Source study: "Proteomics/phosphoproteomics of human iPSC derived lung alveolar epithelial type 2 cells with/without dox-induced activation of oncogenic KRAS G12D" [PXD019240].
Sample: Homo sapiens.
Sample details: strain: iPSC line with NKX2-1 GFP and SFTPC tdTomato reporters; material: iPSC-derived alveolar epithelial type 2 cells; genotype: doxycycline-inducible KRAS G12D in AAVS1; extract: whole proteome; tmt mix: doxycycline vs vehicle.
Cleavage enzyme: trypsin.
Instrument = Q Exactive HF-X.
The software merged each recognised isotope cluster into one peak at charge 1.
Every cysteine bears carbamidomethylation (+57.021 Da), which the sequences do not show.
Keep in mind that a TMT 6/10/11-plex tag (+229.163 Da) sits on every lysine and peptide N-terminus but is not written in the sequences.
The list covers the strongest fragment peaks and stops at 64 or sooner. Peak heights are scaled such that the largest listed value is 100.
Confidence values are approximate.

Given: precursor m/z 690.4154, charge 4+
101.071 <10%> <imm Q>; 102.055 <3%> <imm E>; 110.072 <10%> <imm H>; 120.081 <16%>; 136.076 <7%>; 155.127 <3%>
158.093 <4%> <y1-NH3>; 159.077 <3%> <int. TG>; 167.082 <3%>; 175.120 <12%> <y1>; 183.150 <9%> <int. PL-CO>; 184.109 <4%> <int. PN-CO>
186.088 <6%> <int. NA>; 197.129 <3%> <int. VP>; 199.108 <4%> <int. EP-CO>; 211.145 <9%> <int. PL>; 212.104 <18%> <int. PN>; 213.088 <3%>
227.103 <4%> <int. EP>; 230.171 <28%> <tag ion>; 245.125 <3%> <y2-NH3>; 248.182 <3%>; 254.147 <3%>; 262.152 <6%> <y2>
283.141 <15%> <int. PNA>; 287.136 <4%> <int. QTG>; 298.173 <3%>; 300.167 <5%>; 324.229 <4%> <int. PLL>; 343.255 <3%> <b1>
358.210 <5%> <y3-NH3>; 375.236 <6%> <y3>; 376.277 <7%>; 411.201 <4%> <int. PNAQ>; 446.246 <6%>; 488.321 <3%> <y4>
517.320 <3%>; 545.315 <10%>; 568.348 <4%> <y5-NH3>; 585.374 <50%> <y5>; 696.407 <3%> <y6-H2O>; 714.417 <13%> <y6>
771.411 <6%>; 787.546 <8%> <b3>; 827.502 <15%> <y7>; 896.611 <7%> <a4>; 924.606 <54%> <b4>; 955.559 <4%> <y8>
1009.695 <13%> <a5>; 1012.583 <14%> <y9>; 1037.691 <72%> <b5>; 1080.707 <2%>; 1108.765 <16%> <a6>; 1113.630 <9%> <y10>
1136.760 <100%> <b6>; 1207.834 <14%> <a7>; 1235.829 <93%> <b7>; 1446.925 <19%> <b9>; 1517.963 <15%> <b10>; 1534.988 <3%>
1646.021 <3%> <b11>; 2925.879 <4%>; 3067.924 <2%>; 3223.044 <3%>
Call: LSKHLVVPNAQTGQLEPLLSR
Certainty: confident, 99%
PTMs: only the fixed ones; Molecular formula: C118[13C]8H214N32[15N]2O34; Monoisotopic mass: 2757.6271 Da; Precursor mass error: +2.0 ppm; Cleavages seen: 18 of 20; Source protein: Proline dehydrogenase 1, mitochondrial (PRODH, O43272); Position in protein: 327-347; Measured neutral mass: 2757.632 Da; Residues whose order the peaks leave open: S2-K3, P8-N9